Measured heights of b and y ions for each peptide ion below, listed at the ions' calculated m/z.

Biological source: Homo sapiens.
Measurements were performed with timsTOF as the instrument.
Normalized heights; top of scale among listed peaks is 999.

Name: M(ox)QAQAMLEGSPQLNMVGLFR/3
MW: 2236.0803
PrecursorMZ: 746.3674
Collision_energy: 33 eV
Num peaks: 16
435.271 699 y3
475.197 353 b4
475.268 838 y8²⁺
492.293 715 y4
539.297 77 y9²⁺
587.824 999 y10²⁺
591.361 338 y5
631.340 745 y11²⁺
677.275 584 b6
722.402 638 y6
790.359 553 b7
836.445 538 y7
881.953 584 y16²⁺
919.401 269 b8
976.423 669 b9
1063.455 915 b10

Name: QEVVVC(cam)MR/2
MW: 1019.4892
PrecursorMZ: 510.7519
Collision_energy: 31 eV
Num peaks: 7
357.177 430 b3
456.245 642 b4
466.190 999 y3
565.258 649 y4
664.327 496 y5
763.395 926 y6
892.438 496 y7

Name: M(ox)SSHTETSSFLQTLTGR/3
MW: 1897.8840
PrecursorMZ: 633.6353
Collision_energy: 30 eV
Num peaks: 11
446.272 350 y4
547.320 869 y5
612.764 999 b11²⁺
675.378 947 y6
790.304 649 b7
876.432 791 y16²⁺
964.368 688 b9
1022.563 441 y9
1111.436 324 b10
1224.520 869 b11
1352.579 337 b12

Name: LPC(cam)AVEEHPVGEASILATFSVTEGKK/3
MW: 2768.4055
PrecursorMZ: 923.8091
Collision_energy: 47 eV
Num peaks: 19
562.320 738 y5
659.808 954 b12²⁺
661.388 999 y6
695.327 318 b13²⁺
726.409 670 y14²⁺
738.843 601 b14²⁺
748.420 409 y7
795.385 738 b15²⁺
851.927 352 b16²⁺
887.446 647 b17²⁺
895.488 783 y8
917.501 670 y18²⁺
986.031 942 y19²⁺
996.536 556 y9
1050.552 443 y20²⁺
1067.573 431 y10
1104.554 488 b21²⁺
1180.657 511 y11
1280.142 681 y24²⁺

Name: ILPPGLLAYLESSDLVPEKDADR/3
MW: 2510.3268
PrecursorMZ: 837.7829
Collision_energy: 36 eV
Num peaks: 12
324.228 481 b3
361.183 999 y3
415.704 693 y7²⁺
476.210 452 y4
478.302 350 b5
521.780 759 y9²⁺
622.810 241 y11²⁺
733.348 416 y6
830.400 496 y7
868.921 489 y15²⁺
1094.560 481 y20²⁺
1143.087 576 y21²⁺

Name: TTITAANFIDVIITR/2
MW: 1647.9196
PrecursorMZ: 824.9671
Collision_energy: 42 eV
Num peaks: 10
488.271 495 b5
502.335 546 y4
601.403 265 y5
716.430 273 y6
820.420 273 b8
829.514 999 y7
1090.625 538 y9
1147.599 307 b11
1161.663 418 y10
1232.700 290 y11

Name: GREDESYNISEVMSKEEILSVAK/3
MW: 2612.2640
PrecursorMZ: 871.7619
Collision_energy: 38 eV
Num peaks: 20
404.250 549 y4
458.199 491 b4
476.194 999 b8²⁺
517.334 590 y5
532.736 672 b9²⁺
587.242 139 b5
617.839 442 y11²⁺
674.274 483 b6
759.461 524 y7
831.953 459 y15²⁺
837.337 753 b7
863.391 450 b15²⁺
888.504 303 y8
951.380 500 b8
992.434 794 b17²⁺
1064.464 344 b9
1103.631 377 y10
1105.518 213 b19²⁺
1198.568 164 b21²⁺
1280.539 344 b11

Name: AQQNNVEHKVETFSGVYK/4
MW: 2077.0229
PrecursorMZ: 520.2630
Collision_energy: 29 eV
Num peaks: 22
310.176 535 y2
328.162 900 b3
409.245 415 y3
442.204 703 b4
465.732 373 y8²⁺
466.266 788 y4
553.298 999 y5
556.247 485 b5
579.314 197 y10²⁺
647.843 767 y11²⁺
655.316 148 b6
689.839 760 b12²⁺
700.366 401 y6
712.364 971 y12²⁺
801.414 387 y7
818.920 485 y14²⁺
835.400 457 b15²⁺
875.942 190 y15²⁺
930.457 387 y8
1029.525 352 y9
1157.620 141 y10
1423.722 260 y12

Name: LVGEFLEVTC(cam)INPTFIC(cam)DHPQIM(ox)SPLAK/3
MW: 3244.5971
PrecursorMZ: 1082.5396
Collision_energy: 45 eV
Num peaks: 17
399.224 456 b4
500.778 616 y9²⁺
515.319 807 y5
546.292 512 b5
775.438 488 y7
788.419 703 b7
887.487 623 b8
935.963 999 y16²⁺
988.535 320 b9
992.985 943 y17²⁺
1049.527 687 y18²⁺
1123.535 671 b19²⁺
1148.566 631 b10
1172.061 719 b20²⁺
1180.066 767 y20²⁺
1229.600 232 y21²⁺
1350.663 424 y23²⁺

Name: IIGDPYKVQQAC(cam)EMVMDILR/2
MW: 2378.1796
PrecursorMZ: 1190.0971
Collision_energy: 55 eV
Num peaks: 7
399.224 830 b4
401.287 311 y3
647.354 999 y5
659.340 143 b6
877.463 610 y7
886.503 675 b8
1237.574 389 y10

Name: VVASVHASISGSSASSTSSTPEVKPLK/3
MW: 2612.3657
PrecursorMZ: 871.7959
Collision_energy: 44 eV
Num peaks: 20
357.250 929 y3
584.413 443 y5
627.328 380 b14²⁺
664.378 70 b7
680.870 661 y13²⁺
713.456 563 y6
716.388 921 y14²⁺
751.410 999 b8
810.508 289 y7
831.931 872 y17²⁺
911.556 366 y8
951.526 218 b10
998.588 837 y9
1079.553 457 y22²⁺
1085.620 514 y10
1095.579 204 b12
1186.668 366 y11
1208.122 359 y25²⁺
1273.700 134 y12
1340.680 141 b15

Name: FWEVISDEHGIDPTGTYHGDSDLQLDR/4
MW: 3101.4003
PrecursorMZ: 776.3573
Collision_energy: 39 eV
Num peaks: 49
290.146 25 y2
322.690 69 y5²⁺
334.155 662 b2
403.230 18 y3
463.198 560 b3
531.289 98 y4
562.266 172 b4
572.259 8 b9²⁺
578.273 589 y10²⁺
644.373 359 y5
657.312 91 b11²⁺
659.805 101 y11²⁺
675.350 67 b5
710.329 172 y12²⁺
738.839 276 y13²⁺
759.400 98 y6
762.382 7 b6
763.352 58 b13²⁺
789.363 93 y14²⁺
837.890 999 y15²⁺
842.386 58 b15²⁺
846.432 288 y7
877.409 42 b7
895.403 217 y16²⁺
951.945 80 y17²⁺
961.458 275 y8
974.442 56 b17²⁺
980.456 460 y18²⁺
1006.452 44 b8
1018.480 669 y9
1048.985 212 y19²⁺
1071.482 43 b19²⁺
1113.506 174 y20²⁺
1128.995 59 b20²⁺
1143.510 19 b9
1155.539 147 y10
1171.020 20 y21²⁺
1172.511 165 b21²⁺
1200.532 27 b10
1214.536 159 y22²⁺
1271.078 62 y23²⁺
1318.602 69 y11
1320.612 7 y24²⁺
1350.596 50 b24²⁺
1385.134 57 y25²⁺
1419.650 30 y12
1464.652 22 b26²⁺
1476.671 18 y13
1674.772 7 y15

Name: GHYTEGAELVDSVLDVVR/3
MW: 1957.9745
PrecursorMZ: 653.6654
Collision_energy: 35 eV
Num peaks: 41
175.119 2 y1
195.088 15 b2
274.187 39 y2
294.624 12 b5²⁺
301.187 23 y5²⁺
323.135 7 b6²⁺
350.721 25 y6²⁺
358.151 109 b3
358.654 34 b7²⁺
373.256 154 y3
394.237 9 y7²⁺
423.175 67 b8²⁺
451.751 6 y8²⁺
459.199 66 b4
479.717 57 b9²⁺
488.283 283 y4
501.285 2 y9²⁺
529.251 35 b10²⁺
557.827 26 y10²⁺
586.765 26 b11²⁺
588.241 108 b5
601.367 676 y5
622.348 8 y11²⁺
630.281 31 b12²⁺
645.263 148 b6
700.435 240 y6
716.300 297 b7
736.357 10 b14²⁺
787.467 325 y7
801.423 9 y15²⁺
845.342 833 b8
902.494 999 y8
958.427 346 b9
1001.563 203 y9
1057.495 53 b10
1114.647 24 y10
1172.522 24 b11
1243.689 5 y11
1259.554 19 b12
1358.622 4 b13
1371.748 5 y13